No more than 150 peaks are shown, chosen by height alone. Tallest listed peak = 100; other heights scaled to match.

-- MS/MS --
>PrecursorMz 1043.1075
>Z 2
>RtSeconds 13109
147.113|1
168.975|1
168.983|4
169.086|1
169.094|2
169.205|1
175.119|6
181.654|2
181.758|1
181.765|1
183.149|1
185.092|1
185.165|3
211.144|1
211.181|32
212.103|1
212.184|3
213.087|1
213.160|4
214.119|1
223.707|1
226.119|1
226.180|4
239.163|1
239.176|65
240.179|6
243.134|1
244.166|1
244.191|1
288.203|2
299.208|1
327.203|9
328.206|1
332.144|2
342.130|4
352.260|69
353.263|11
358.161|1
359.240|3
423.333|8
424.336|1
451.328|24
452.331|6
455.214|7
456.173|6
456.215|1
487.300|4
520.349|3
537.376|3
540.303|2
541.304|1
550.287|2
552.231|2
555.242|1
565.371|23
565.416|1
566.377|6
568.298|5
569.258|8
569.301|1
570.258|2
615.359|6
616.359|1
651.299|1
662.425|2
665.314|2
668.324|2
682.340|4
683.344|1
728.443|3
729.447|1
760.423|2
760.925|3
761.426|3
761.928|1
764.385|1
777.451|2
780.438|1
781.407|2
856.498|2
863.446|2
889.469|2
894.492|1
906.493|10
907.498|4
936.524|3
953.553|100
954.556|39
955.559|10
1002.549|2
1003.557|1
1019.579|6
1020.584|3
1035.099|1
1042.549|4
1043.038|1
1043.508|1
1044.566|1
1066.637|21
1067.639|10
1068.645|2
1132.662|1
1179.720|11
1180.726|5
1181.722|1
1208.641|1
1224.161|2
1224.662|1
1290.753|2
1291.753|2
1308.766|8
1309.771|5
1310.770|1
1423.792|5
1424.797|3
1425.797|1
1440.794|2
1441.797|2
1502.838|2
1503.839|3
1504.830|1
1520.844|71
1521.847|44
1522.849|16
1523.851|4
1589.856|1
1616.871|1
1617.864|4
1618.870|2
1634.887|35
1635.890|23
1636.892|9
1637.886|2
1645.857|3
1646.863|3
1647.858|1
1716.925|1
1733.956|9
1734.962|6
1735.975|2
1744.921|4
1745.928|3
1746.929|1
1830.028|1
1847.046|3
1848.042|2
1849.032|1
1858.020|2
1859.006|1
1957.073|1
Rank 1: (+26.02)-LVLVNPDELLPQLQQALR
Match confidence: 0.85
Calculated mass: 2084.1994 Da | Error: +0.5 ppm | Cleavages seen: 16 of 17 | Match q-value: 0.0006 | Protein match: Cullin-associated NEDD8-dissociated protein 1 (Cand1, Q9VKY2) | Organism: Drosophila melanogaster | Residues whose order the peaks leave open: L1-V2
Assigned peaks: 175.119 (y1) | 183.149 (internal LP-CO) | 185.092 (internal PD-CO) | 185.165 (internal VL-CO) | 211.144 (internal LP) | 211.181 (a2) | 212.103 (internal NP) | 212.184 (a2 isotope) | 213.087 (internal PD) | 213.160 (internal VL) | 214.119 (internal VN) | 226.119 (internal PQ) | 239.176 (b2) | 240.179 (b2 isotope) | 243.134 (internal EL) | 288.203 (y2) | 327.203 (internal LVN) | 328.206 (internal LVN isotope) | 342.130 (internal PDE) | 352.260 (b3) | 353.263 (b3 isotope) | 358.161 (internal DEL) | 359.240 (y3) | 423.333 (a4) | 424.336 (a4 isotope) | 451.328 (b4) | 452.331 (b4 isotope) | 455.214 (internal PDEL) | 456.173 (internal NPDE) | 456.215 (internal PDEL isotope) | 487.300 (y4) | 537.376 (a5) | 565.371 (b5) | 566.377 (b5 isotope) | 568.298 (internal PDELL) | 569.301 (internal PDELL isotope) | 615.359 (y5) | 616.359 (y5 isotope) | 662.425 (b6) | 728.443 (y6) | 729.447 (y6 isotope) | 760.423 (b7-NH3) | 760.925 (y13++) | 761.426 (y13++ isotope) | 761.928 (y13++ 2nd isotope) | 777.451 (b7) | 856.498 (y7) | 889.469 (b8-NH3) | 906.493 (b8) | 907.498 (b8 isotope) | 936.524 (y8-NH3) | 953.553 (y8) | 954.556 (y8 isotope) | 955.559 (y8 2nd isotope) | 1002.549 (b9-NH3) | 1003.557 (b9-NH3 isotope) | 1019.579 (b9) | 1020.584 (b9 isotope) | 1066.637 (y9) | 1067.639 (y9 isotope) | 1068.645 (y9 2nd isotope) | 1132.662 (b10) | 1179.720 (y10) | 1180.726 (y10 isotope) | 1181.722 (y10 2nd isotope) | 1290.753 (y11-H2O) | 1291.753 (y11-H2O isotope) | 1308.766 (y11) | 1309.771 (y11 isotope) | 1310.770 (y11 2nd isotope) | 1423.792 (y12) | 1424.797 (y12 isotope) | 1425.797 (y12 2nd isotope) | 1502.838 (y13-H2O) | 1503.839 (y13-H2O isotope) | 1504.830 (y13-H2O 2nd isotope) | 1520.844 (y13) | 1521.847 (y13 isotope) | 1522.849 (y13 2nd isotope) | 1523.851 (y13 3rd isotope) | 1616.871 (y14-H2O) | 1617.864 (y14-NH3) | 1618.870 (y14-NH3 isotope) | 1634.887 (y14) | 1635.890 (y14 isotope) | 1636.892 (y14 2nd isotope) | 1637.886 (y14 3rd isotope) | 1716.925 (y15-NH3) | 1733.956 (y15) | 1734.962 (y15 isotope) | 1735.975 (y15 2nd isotope) | 1830.028 (y16-NH3) | 1847.046 (y16) | 1848.042 (y16 isotope) | 1849.032 (y16 2nd isotope)

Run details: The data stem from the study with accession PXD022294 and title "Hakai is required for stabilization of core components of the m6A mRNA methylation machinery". Taxonomy: Drosophila melanogaster. Experimental condition: strain: S2R+; material: cells; genotype: control knockdown (lacZ dsRNA). Digestion protease: trypsin. Peptides were fragmented with HCD and the spectra were recorded on Q Exactive Plus.